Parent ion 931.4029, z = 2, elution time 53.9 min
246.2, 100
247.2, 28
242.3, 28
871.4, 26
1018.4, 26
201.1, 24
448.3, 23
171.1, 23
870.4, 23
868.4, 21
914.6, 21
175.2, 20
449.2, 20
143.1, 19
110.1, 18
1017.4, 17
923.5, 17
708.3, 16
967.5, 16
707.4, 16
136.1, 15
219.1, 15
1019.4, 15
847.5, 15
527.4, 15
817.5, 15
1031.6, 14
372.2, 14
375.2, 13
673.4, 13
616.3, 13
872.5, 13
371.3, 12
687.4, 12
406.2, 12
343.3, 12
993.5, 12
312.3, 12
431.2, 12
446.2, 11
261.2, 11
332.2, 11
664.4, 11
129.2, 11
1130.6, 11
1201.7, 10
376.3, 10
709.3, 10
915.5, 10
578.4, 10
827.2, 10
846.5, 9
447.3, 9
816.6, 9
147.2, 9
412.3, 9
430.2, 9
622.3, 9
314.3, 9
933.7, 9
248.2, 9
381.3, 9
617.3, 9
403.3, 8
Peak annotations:
175.2,y1 +R
246.2,y2 +A
448.3,y4 +SD
707.4,y7 +GSD
870.4,y8 +Y
1017.4,y9 +F
846.5,y15++
171.1,b2 +GL
242.3,b3 +A
371.3,b4 +E
708.3,b7 +YSS
430.2,y4-H2O
431.2,y4-NH3
143.1,a2
817.5,a8
343.3,a4 or y3-H2O
110.1,immonium H
136.1,immonium Y
709.3,b7 isotope
Peptide call: GLAEYSSHFYGSDSDAR
Probability correct: 0.99
PTMs: none
Monoisotopic mass: 1860.7915 Da
Matched intensity: 40%
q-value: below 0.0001
Order not shown by the fragments: G1-L2, Y5-S7, G11-D13, S14-D15

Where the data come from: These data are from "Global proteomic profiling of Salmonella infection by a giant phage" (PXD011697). The sample originates from Salmonella phage SPN3US. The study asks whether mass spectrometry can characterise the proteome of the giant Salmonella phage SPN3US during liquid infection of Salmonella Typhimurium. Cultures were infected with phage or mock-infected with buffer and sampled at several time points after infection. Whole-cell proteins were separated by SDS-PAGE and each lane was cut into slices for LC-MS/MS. Protease used: trypsin. Acquisition instrument: Orbitrap Fusion Lumos. The fragment scans are low resolution (about ±0.5 m/z).